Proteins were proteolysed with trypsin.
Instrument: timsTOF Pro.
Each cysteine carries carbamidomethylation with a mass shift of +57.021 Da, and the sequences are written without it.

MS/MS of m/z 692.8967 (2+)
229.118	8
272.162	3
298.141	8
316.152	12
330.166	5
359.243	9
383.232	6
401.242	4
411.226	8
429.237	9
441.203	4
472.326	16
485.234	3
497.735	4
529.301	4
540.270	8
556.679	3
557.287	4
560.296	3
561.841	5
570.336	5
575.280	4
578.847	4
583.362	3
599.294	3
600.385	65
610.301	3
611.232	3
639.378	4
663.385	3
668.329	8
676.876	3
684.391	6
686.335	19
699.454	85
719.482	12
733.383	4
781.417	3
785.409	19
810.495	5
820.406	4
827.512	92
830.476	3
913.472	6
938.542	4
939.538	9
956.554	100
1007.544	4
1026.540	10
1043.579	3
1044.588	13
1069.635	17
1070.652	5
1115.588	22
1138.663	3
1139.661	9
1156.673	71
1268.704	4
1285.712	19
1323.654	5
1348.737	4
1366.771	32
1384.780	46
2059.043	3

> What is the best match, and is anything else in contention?
VESLEQVQIIAR (confident, 99%)

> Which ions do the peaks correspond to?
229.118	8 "b2"
272.162	3 "unknown"
298.141	8 "b3-H2O"
316.152	12 "b3"
330.166	5 "int ESL"
359.243	9 "y3"
383.232	6 "unknown"
401.242	4 "a4"
411.226	8 "b4-H2O"
429.237	9 "b4"
441.203	4 "unknown"
472.326	16 "y4"
485.234	3 "int EQVQ"
497.735	4 "unknown"
529.301	4 "unknown"
540.270	8 "b5-H2O"
556.679	3 "unknown"
557.287	4 "unknown"
560.296	3 "unknown"
561.841	5 "unknown"
570.336	5 "unknown"
575.280	4 "unknown"
578.847	4 "y10(2+)"
583.362	3 "y5-NH3"
599.294	3 "unknown"
600.385	65 "y5"
610.301	3 "unknown"
611.232	3 "unknown"
639.378	4 "unknown"
663.385	3 "unknown"
668.329	8 "b6-H2O"
676.876	3 "unknown"
684.391	6 "parent-NH3(2+)"
686.335	19 "b6"
699.454	85 "y6"
719.482	12 "unknown"
733.383	4 "unknown"
781.417	3 "unknown"
785.409	19 "b7"
810.495	5 "y7-NH3"
820.406	4 "unknown"
827.512	92 "y7"
830.476	3 "unknown"
913.472	6 "b8"
938.542	4 "y8-H2O"
939.538	9 "y8-NH3"
956.554	100 "y8"
1007.544	4 "unknown"
1026.540	10 "b9"
1043.579	3 "unknown"
1044.588	13 "unknown"
1069.635	17 "y9"
1070.652	5 "unknown"
1115.588	22 "unknown"
1138.663	3 "y10-H2O"
1139.661	9 "y10-NH3"
1156.673	71 "y10"
1268.704	4 "y11-NH3"
1285.712	19 "y11"
1323.654	5 "unknown"
1348.737	4 "unknown"
1366.771	32 "unknown"
1384.780	46 "parent"
2059.043	3 "unknown"

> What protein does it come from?
NADPH--hemoprotein reductase (AM587_10014095, A0A0W8CLM8), residues 90 to 101; number of other genes with the same peptide: 2.

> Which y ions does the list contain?
y3, y4, y5, y6, y7, y8, y9, y10 and y11.

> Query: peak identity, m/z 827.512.
m/z 827.512, ion y7, the last 7 residues (QVQIIAR), charge 1+.